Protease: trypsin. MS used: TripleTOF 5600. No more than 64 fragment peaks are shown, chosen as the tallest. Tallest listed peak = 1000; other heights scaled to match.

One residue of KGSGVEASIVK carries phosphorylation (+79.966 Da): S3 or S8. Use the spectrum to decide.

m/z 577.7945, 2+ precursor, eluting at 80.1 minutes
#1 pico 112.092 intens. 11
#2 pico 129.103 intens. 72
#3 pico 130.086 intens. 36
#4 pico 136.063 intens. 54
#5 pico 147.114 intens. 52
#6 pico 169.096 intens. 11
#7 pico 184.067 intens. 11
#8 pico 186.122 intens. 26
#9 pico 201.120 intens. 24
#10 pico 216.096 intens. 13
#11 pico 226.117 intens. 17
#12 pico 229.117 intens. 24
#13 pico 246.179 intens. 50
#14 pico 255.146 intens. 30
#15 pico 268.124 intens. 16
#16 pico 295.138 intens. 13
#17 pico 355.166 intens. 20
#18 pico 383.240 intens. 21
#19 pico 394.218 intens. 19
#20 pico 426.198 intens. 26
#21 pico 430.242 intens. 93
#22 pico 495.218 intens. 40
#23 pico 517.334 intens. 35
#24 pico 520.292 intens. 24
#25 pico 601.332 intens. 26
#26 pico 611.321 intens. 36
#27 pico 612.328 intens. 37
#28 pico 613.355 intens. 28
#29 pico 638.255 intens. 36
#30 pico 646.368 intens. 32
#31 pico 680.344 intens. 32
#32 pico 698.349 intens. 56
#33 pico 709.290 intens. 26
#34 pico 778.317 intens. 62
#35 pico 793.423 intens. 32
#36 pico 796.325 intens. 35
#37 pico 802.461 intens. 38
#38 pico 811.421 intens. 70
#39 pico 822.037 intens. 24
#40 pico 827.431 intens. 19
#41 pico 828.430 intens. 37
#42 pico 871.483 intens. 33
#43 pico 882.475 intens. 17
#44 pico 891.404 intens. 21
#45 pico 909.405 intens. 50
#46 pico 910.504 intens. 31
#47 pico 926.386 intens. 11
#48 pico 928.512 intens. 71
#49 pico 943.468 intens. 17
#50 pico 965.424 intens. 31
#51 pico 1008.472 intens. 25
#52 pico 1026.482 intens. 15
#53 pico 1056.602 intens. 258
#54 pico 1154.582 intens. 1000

S3 is the site: KGS[+79.9663]GVEASIVK. For y5 at 517.334, b6 at 638.255 and y8 at 802.461, S3 gives a match and placement on S8 gives none.

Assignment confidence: 0.99
Fragment ions: 129.10 [y1-18], 130.09 [y1-17], 147.11 [y1], 169.10 [b2-17], 186.12 [b2], 246.18 [y2], 255.15 [b3-98], 517.33 [y5], 611.32 [b7-98], 638.26 [b6], 646.37 [y6], 698.35 [b8-98], 709.29 [b7], 778.32 [b8-18], 796.33 [b8], 802.46 [y8], 811.42 [b9-98], 871.48 [y9-98], 891.40 [b9-18], 909.41 [b9], 910.50 [b10-98], 928.51 [y10-98], 1008.47 [b10], 1026.48 [y10], 1154.58 [precursor]